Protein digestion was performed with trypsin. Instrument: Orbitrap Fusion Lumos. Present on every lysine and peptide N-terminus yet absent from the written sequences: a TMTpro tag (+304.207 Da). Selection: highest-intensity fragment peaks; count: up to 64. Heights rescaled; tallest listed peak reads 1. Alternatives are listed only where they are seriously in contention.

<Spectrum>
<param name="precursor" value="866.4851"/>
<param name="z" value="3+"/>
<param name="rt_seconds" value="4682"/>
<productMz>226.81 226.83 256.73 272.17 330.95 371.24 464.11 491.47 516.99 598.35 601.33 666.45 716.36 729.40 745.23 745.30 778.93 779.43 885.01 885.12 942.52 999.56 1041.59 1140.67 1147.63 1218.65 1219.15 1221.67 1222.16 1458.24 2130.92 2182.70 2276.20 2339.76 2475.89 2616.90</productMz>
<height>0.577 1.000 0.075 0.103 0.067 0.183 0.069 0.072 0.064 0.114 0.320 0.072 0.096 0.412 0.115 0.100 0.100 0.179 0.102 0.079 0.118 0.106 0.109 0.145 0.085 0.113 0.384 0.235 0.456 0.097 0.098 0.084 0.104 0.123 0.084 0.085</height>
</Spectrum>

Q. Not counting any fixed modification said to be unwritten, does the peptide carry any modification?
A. Negative.

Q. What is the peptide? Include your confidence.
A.
- SENQKFDVVLIDTEVPR (confidence 99%)

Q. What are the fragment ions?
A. [(272.17, "y_2"), (371.24, "y_3"), (601.33, "y_5"), (716.36, "y_6"), (942.52, "y_8"), (1041.59, "y_9"), (1140.67, "y_10"), (598.35, "b_5(2+)"), (729.40, "b_7(2+)"), (778.93, "b_8(2+)"), (885.01, "b_10(2+)"), (779.43, "b_8(2+) 13C")]